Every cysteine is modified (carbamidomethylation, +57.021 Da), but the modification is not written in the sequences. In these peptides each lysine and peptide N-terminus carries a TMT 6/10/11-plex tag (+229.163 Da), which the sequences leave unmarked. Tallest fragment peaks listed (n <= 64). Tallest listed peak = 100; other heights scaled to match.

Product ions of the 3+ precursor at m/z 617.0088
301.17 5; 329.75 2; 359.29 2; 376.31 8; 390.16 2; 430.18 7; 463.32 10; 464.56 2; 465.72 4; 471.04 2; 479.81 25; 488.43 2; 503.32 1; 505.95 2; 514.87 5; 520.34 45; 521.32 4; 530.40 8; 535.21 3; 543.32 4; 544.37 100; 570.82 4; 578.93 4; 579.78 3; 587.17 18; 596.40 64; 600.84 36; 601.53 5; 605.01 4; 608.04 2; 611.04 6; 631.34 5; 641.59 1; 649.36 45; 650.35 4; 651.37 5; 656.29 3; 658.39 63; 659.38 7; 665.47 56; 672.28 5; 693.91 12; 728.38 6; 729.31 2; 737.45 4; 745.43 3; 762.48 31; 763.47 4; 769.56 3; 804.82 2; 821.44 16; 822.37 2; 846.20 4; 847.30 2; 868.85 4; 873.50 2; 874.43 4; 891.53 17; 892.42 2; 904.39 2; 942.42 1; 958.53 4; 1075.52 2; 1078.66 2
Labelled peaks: 376.31 y1 +K, 463.32 y2 +S, 520.34 y3 +G, 649.36 y4 +E, 762.48 y5 +I, 891.53 y6 +E, 514.87 y7++ +H, 596.40 y8++ +Y, 543.32 b3 +ISL, 658.39 b4 +D, 821.44 b5 +Y, 958.53 b6 +H, 479.81 b6++, 544.37 b7++ +E, 600.84 b8++ +I, 665.47 b9++ +E, 693.91 b10++ +G, 737.45 b11++ +S, 359.29 y1-NH3, 631.34 y4-H2O, 873.50 y6-H2O, 874.43 y6-NH3, 587.17 y8-H2O++, 521.32 y3 13C, 650.35 y4 13C, 659.38 b4 13C, 763.47 y5 13C, 822.37 b5 13C, 892.42 y6 13C
Likeliest peptide: ISLDYHEIEGSK
Match confidence: almost certain, 99%
Modifications: only the fixed ones
Molecular formula: C77[13C]8H135N17[15N]2O26
Theoretical neutral mass: 1848.0035 Da
Error: +0.6 ppm
Bonds covered: 9 of 11
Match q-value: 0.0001
Protein's organism: Homo sapiens
Precursor neutral mass: 1848.005 Da
Order taken from the database: I1-L3

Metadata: The sample was prepared from Homo sapiens. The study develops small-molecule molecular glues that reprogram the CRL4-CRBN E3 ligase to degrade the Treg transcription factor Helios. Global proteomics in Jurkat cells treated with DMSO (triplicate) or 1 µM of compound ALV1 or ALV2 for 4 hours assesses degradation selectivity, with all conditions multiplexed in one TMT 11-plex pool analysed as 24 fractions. The protein sample was treated with trypsin for digestion. These are CID spectra acquired on Orbitrap Fusion Lumos. Low-resolution MS/MS; allow 0.5 m/z on fragment masses.